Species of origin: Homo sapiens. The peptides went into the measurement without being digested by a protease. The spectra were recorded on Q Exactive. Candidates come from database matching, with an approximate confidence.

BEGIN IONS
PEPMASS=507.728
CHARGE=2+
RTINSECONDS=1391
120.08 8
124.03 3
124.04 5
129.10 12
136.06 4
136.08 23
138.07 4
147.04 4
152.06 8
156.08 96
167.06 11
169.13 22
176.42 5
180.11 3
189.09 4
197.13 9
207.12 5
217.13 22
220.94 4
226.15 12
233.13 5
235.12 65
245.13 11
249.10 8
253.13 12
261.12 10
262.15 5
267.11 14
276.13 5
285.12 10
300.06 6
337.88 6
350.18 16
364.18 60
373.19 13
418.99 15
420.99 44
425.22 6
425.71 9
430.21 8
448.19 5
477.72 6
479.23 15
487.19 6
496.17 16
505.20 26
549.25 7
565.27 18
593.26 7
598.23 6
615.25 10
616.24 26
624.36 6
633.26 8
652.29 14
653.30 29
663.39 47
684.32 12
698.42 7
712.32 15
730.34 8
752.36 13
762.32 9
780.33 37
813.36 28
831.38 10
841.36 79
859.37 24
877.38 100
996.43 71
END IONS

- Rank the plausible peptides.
  HPFQGYEH, 99%

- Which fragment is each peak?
  y1+ +H at 156.08 | y2+ +E at 285.12 | y3+ +Y at 448.19 | y4+ +G at 505.20 | y5+ +Q at 633.26 | y6+ +F at 780.33 | y7+ +P at 877.38 | b2+ +HP at 235.12 | b6+ at 730.34 | b7+ +E at 859.37 | y1-H2O+ at 138.07 | y2-H2O+ at 267.11 | y4-H2O+ at 487.19 | y5-H2O+ at 615.25 | y5-NH3+ at 616.24 | y6-H2O+ at 762.32 | b3-H2O+ at 364.18 | b5-H2O+ at 549.25 | b6-H2O+ at 712.32 | b7-H2O+ at 841.36 | a2+ at 207.12 | a7+ at 831.38 | int PF-CO at 217.13 | int PF at 245.13 | int FQ at 276.13 | int PFQ at 373.19 | int PFQG at 430.21 | imm(F) at 120.08 | imm(Y) at 136.08

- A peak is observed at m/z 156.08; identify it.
  m/z: 156.08 | Ion: y1+ | Description: the last residue (H), charge 1+

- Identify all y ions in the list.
  y1, y2, y3, y4, y5, y6 and y7.